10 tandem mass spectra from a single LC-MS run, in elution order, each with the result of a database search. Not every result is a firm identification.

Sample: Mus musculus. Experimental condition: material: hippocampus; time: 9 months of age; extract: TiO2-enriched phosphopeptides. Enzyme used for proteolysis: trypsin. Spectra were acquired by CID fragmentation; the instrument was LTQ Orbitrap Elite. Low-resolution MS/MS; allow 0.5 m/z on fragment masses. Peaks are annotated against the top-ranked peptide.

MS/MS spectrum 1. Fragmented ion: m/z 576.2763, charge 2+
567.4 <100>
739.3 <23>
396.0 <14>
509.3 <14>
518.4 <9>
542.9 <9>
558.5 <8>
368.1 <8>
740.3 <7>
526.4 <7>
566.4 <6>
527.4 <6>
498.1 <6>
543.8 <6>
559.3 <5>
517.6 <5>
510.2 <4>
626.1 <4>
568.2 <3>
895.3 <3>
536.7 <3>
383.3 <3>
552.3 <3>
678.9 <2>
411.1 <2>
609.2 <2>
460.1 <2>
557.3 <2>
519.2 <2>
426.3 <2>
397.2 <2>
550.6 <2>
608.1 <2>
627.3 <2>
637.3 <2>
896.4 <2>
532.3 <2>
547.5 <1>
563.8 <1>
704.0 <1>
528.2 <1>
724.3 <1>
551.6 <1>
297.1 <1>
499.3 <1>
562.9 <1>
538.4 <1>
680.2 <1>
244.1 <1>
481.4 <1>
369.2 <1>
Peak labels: y2 +PK = 244.1 | y3 +S(ph) = 411.1 | y4 +S = 498.1 | y5 +Q = 626.1 | y6 +L = 739.3 | y8 +GV = 895.3 | b5 = 526.4 | y5-H3PO4 = 528.2 | y5-NH3 = 609.2 | b4-NH3 = 396.0 | b5-NH3 = 509.3 | p-H2O^2 = 567.4 | b4-NH3 M+1 = 397.2 | y4 M+1 = 499.3 | b5-NH3 M+1 = 510.2 | y5 M+1 = 627.3 | y8 M+1 = 896.4
Proposed peptide: QQGVLQSS(ph)PK
Probability: 0.95
Precursor error: -0.3 ppm; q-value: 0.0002; Source protein: Phospholipid phosphatase-related protein type 4 (Plppr4, Q7TME0); Order taken from the database: G3-V4, P9-K10

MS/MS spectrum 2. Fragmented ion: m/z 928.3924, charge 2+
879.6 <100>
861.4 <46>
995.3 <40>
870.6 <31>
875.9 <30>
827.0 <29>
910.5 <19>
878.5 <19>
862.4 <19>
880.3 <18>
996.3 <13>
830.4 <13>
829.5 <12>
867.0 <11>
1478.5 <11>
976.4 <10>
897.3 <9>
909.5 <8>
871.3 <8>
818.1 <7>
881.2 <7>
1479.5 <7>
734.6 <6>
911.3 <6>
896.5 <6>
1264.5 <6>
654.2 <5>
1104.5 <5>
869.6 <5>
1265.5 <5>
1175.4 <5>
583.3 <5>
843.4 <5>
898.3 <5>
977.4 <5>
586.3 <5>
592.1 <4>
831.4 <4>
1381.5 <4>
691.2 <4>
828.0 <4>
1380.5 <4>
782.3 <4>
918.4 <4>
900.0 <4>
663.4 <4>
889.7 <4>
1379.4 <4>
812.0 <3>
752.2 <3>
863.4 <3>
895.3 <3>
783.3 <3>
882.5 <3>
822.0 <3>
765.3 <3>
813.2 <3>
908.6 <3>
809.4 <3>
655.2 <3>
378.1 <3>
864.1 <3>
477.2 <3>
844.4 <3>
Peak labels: y4 = 378.1 | y5 +V = 477.2 | y6 +D = 592.1 | y9 +PTA = 861.4 | y10 +D = 976.4 | y12 +GA = 1104.5 | b7 = 752.2 | b8 +G = 809.4 | b9 +A = 880.3 | b10 +D = 995.3 | b13 +PTA = 1264.5 | b14 +D = 1379.4 | b15 +V = 1478.5 | b18^2 +SGQ = 875.9 | y9-H2O = 843.4 | b6-H3PO4 = 583.3 | b7-H3PO4 = 654.2 | b9-H3PO4 = 782.3 | b10-H3PO4 = 897.3 | b15-H3PO4 = 1380.5 | b18-H3PO4^2 = 827.0 | b18-H2O^2 = 867.0 | p-H3PO4^2 = 879.6 | b7-H3PO4 M+1 = 655.2 | y9 M+1 = 862.4 | b9 M+1 = 881.2 | b10-H3PO4 M+1 = 898.3 | b10 M+1 = 996.3 | b13 M+1 = 1265.5 | b15-H3PO4 M+1 = 1381.5 | b15 M+1 = 1479.5
Proposed peptide: RAQT(ph)GSAGADPTADVSGQS
Probability: 0.50
Competing matches: RAQTGS(ph)AGADPTADVSGQS 0.50
Source protein: CLIP-associating protein 2 (Clasp2, Q8BRT1)

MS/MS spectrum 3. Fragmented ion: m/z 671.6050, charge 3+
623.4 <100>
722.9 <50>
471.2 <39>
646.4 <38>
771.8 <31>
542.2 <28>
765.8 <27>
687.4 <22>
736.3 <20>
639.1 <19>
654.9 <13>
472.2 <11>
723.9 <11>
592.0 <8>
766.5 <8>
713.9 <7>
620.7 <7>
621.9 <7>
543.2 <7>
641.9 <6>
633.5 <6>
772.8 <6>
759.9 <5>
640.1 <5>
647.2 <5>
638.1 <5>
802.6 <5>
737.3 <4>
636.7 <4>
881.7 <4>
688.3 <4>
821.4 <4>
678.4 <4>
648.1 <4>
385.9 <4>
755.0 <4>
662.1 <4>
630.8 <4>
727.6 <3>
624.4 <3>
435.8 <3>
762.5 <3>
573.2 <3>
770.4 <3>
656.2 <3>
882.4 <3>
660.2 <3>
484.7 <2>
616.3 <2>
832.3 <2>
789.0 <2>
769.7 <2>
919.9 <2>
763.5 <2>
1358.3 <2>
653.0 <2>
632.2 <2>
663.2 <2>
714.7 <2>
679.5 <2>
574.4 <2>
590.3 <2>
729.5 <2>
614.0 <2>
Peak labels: y4 = 471.2 | y5 +A = 542.2 | y7 +DI = 770.4 | y13^2 = 755.0 | b7 = 832.3 | b11 = 1358.3 | b12^2 +I = 736.3 | b13^2 +A = 771.8 | b16^2 +PAQ = 919.9 | y14-H3PO4^2 = 762.5 | b10-H3PO4^2 = 573.2 | b11-H3PO4^2 = 630.8 | b12-H3PO4^2 = 687.4 | b13-H3PO4^2 = 722.9 | p-H3PO4^3 = 639.1 | y4 M+1 = 472.2 | y5 M+1 = 543.2
Proposed peptide: HSS(ph)LPTES(ph)DEDIAPAQR
Probability: 0.45
Competing matches: HS(ph)SLPTES(ph)DEDIAPAQR 0.40; HSSLPT(ph)ES(ph)DEDIAPAQR 0.05
Source protein: AP-3 complex subunit delta-1 (Ap3d1, O54774)

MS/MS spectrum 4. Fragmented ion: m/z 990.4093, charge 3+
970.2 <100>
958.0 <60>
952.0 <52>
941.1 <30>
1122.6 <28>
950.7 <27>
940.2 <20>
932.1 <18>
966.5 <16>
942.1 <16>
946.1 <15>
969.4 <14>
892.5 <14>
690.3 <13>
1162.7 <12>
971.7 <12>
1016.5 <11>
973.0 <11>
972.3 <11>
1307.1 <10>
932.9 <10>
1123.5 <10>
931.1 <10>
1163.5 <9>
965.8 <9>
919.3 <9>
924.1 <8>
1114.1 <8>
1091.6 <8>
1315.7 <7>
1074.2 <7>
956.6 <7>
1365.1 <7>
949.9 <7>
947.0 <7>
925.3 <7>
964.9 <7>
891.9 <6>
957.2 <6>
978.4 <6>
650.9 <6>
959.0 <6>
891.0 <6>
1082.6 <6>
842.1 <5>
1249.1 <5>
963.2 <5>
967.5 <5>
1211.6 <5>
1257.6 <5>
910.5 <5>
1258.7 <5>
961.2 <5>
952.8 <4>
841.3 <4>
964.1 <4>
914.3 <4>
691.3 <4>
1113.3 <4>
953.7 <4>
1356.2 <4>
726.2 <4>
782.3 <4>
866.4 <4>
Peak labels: y6 = 690.3 | y8 +LS(ph) = 970.2 | y17^2 = 965.8 | y18^2 +T = 1016.5 | y20^2 +PD = 1122.6 | y23^2 +S(ph)SD = 1307.1 | b6 = 726.2 | y24-H3PO4^2 = 1315.7 | b20-H3PO4^2 = 1091.6 | p-H3PO4^3 = 958.0 | y6 M+1 = 691.3
Proposed peptide: LQDS(ph)SDPDTGSEEEVSSRLS(ph)PPHSPR
Probability: 0.30
Competing matches: LQDSS(ph)DPDTGSEEEVSSRLS(ph)PPHSPR 0.20; LQDS(ph)SDPDTGSEEEVSS(ph)RLSPPHSPR 0.05; LQDS(ph)SDPDTGSEEEVS(ph)SRLSPPHSPR 0.05

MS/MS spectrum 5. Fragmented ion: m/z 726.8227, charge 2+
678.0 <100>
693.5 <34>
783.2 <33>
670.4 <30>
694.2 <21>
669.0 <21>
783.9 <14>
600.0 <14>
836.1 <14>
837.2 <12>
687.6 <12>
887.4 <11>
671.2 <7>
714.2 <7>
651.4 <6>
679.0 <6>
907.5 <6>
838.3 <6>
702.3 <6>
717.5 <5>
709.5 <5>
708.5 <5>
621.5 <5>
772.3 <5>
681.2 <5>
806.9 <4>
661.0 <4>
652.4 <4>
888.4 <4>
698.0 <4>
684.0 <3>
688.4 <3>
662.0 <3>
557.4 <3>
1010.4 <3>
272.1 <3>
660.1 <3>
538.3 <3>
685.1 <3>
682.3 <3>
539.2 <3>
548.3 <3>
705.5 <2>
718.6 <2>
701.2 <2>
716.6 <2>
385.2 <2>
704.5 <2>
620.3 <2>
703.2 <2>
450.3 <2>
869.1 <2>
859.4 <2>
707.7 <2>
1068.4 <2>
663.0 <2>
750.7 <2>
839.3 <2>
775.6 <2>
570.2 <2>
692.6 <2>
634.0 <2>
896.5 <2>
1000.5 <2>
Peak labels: y2 +PR = 272.1 | y3 +L = 385.2 | y7 = 772.3 | y8 +D = 887.4 | y11^2 +PTL = 600.0 | b6 = 681.2 | b10 = 1068.4 | b5-H2O = 548.3 | b7-H3PO4 = 670.4 | a5 = 538.3 | p-H3PO4^2 = 678.0 | y8 M+1 = 888.4
Proposed peptide: SS(ph)PTLDSANDLPR
Probability: 0.80
Competing matches: S(ph)SPTLDSANDLPR 0.20
Source protein: 1-phosphatidylinositol 3-phosphate 5-kinase (Pikfyve, Q9Z1T6)

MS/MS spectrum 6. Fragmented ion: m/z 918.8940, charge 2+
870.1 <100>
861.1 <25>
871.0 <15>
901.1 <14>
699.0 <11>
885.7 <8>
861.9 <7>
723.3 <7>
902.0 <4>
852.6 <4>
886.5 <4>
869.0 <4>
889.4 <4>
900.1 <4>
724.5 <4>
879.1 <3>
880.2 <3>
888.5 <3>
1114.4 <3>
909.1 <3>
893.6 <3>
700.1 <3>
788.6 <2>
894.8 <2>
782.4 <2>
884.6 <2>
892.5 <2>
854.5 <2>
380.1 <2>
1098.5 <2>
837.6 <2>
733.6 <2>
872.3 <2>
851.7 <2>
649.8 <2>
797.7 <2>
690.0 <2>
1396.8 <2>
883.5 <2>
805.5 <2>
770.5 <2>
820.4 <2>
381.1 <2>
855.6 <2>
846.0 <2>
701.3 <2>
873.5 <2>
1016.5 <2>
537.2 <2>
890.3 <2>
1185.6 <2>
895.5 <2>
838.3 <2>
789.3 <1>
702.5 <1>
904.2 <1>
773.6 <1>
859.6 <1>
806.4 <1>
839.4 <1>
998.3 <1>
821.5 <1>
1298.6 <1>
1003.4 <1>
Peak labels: y5 = 723.3 | y8 +FLD = 1098.5 | y11^2 +PNS = 699.0 | y12^2 +S(ph) = 782.4 | b10 = 1114.4 | y12-H3PO4^2 = 733.6 | b10-H3PO4 = 1016.5 | p-H3PO4^2 = 870.1 | y5 M+1 = 724.5
Proposed peptide: GSES(ph)PNSFLDQEYRK
Probability: 0.98
Precursor error: +0.4 ppm; Source protein: Connector enhancer of kinase suppressor of ras 2 (Cnksr2, Q80YA9); Order taken from the database: G1-E3, P5-S7, F8-D10, Q11-K15

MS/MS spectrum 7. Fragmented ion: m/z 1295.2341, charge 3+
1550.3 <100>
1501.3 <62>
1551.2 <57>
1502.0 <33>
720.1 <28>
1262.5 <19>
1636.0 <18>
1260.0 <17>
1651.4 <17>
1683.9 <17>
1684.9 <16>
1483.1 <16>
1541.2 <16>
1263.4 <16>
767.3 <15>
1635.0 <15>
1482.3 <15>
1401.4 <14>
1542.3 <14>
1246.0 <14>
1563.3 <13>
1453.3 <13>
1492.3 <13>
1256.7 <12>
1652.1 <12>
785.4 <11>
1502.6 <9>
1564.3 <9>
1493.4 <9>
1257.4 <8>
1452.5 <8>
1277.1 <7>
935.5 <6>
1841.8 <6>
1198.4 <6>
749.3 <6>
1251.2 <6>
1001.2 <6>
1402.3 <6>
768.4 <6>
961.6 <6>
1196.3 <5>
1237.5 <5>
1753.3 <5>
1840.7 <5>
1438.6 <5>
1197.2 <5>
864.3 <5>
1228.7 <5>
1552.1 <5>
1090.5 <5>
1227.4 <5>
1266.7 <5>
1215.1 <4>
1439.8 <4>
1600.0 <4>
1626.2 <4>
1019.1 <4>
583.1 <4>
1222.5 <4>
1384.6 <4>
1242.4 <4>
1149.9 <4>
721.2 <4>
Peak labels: y6 = 767.3 | y8 +AP = 935.5 | y13^2 = 720.1 | y25^2 = 1453.3 | y26^2 +P = 1502.0 | y27^2 +P = 1550.3 | y28^2 +V = 1600.0 | y30^2 +PA = 1683.9 | b8 = 785.4 | y6-H2O = 749.3 | y27-H2O^2 = 1541.2 | y29-H2O^2 = 1626.2 | y30-H3PO4^2 or y29^2 = 1635.0 | p-H3PO4^3 = 1262.5 | y6 M+1 = 768.4
Proposed peptide: TVSETPAVPPVS(ph)EDEDDDDDAT(ph)PPPVIAPRPEHTK
Probability: 0.80
Competing matches: TVSETPAVPPVS(ph)EDEDDDDDATPPPVIAPRPEHT(ph)K 0.05
Source protein: non-specific serine/threonine protein kinase (Pak1, G5E884)

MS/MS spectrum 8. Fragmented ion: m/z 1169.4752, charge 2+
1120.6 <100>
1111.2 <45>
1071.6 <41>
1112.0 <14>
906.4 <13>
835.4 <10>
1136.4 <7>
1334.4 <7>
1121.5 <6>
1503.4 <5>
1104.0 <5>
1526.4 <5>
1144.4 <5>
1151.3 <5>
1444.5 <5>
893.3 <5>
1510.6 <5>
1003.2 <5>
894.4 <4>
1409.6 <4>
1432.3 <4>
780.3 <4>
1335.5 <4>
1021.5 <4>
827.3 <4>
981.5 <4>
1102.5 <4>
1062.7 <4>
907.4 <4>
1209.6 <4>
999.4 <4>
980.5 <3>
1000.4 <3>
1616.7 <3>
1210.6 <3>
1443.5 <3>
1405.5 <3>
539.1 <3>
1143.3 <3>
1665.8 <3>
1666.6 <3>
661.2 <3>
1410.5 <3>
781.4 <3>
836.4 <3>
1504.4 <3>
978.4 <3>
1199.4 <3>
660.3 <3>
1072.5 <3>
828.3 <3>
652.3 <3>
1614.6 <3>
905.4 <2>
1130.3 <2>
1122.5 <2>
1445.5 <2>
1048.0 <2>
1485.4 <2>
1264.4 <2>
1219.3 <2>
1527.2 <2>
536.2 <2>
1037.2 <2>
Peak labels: y4 = 536.2 | y7 +PSD = 835.4 | y8 +A = 906.4 | y9 +D = 1021.5 | b11 = 1432.3 | b12 +A = 1503.4 | b8-H3PO4 = 905.4 | b10-H3PO4 = 1219.3 | b11-H3PO4 = 1334.4 | b12-H3PO4 = 1405.5 | b12-H2O = 1485.4 | p-H3PO4^2 = 1120.6 | y7 M+1 = 836.4 | y8 M+1 = 907.4 | b12 M+1 = 1504.4
Proposed peptide: HYTVGS(ph)YDS(ph)FDAPSDYIIK
Probability: 0.55
Competing matches: HYT(ph)VGSYDS(ph)FDAPSDYIIK 0.30
Source protein: SH3 and multiple ankyrin repeat domains protein 1 (Shank1, D3YZU5)

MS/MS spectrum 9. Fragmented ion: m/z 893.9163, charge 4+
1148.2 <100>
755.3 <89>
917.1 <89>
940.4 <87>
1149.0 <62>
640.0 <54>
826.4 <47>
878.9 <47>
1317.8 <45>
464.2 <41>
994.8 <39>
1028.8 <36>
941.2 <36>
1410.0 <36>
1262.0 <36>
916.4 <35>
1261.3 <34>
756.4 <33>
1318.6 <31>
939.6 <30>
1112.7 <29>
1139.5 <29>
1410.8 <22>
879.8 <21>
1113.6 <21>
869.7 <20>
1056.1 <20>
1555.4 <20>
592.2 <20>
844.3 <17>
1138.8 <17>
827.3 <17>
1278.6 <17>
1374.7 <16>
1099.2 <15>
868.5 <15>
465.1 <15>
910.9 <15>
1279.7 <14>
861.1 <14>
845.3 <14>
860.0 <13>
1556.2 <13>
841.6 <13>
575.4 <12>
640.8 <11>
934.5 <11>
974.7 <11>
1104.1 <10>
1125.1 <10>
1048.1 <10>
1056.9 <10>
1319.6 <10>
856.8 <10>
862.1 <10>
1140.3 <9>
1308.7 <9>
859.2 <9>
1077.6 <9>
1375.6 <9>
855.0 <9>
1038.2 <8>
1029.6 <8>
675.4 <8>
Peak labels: y4 = 464.2 | y5 +Q = 592.2 | y6 +Y = 755.3 | y7 +A = 826.4 | y8 +I = 939.6 | y11 +PEI = 1278.6 | y11^2 = 640.0 | y12^2 +A = 675.4 | y27^3 = 1028.8 | y28^3 +F = 1077.6 | b15^2 = 868.5 | b16^2 +P = 917.1 | b17^2 +D = 974.7 | b18^2 +Y = 1056.1 | b19^2 +I = 1112.7 | b20^2 +A = 1148.2 | b22^2 +PE = 1261.3 | b23^2 +I = 1317.8 | b25^2 +IA = 1410.0 | b27^2 +YQ = 1555.4 | b20-H3PO4^2 = 1099.2 | b23-H2O^2 = 1308.7 | p-H3PO4^4 = 869.7 | y4 M+1 = 465.1 | y6 M+1 = 756.4 | y7 M+1 = 827.3 | y11 M+1 = 1279.7
Proposed peptide: ENVFPGSTTRTFC(cam)GT(ph)PDYIAPEIIAYQPYGK
Probability: 0.35
Competing matches: ENVFPGS(ph)TTRTFC(cam)GTPDYIAPEIIAYQPYGK 0.20; ENVFPGSTTRTFC(cam)GTPDY(ph)IAPEIIAYQPYGK 0.20; ENVFPGSTTRT(ph)FC(cam)GTPDYIAPEIIAYQPYGK 0.10
Source protein: Protein kinase C gamma type (Prkcg, P63318)

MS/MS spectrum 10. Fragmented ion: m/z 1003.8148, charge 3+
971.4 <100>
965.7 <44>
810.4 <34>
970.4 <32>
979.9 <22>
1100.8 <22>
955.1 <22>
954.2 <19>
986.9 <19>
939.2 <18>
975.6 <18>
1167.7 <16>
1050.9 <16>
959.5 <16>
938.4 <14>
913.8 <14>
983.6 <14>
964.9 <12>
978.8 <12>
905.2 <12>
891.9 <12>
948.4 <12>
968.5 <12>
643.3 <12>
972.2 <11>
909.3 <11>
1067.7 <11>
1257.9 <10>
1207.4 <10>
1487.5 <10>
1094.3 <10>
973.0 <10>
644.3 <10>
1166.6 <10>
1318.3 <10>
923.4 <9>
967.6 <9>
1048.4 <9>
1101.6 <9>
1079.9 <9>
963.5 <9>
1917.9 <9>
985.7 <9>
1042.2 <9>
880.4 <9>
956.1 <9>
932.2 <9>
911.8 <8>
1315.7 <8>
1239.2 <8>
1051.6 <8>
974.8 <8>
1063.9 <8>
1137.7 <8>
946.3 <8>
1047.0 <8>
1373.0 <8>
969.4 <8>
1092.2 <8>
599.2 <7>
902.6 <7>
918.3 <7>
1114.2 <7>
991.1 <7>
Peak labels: y6 = 643.3 | y7 +S(ph) = 810.4 | y8 +V = 909.3 | y10 +NA = 1094.3 | b11 = 1067.7 | b12 +V = 1166.6 | b21^2 = 1050.9 | b22^2 +V = 1100.8 | b26^2 = 1318.3 | y22-H3PO4^2 = 1114.2 | y25-H3PO4^2 = 1257.9 | b21-H2O^2 = 1042.2 | y24-H3PO4^2 or y11 = 1207.4 | p-H3PO4^3 = 971.4
Proposed peptide: VAQVTGETPIAVMGEFGDLNAVS(ph)PGNLDK
Probability: 0.90
Precursor error: +0.8 ppm; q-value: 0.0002; Source protein: Transcription factor RFX3 (Rfx3, P48381); Order taken from the database: V1-A11, M13-L19, N20-A21, P24-N26, L27-K29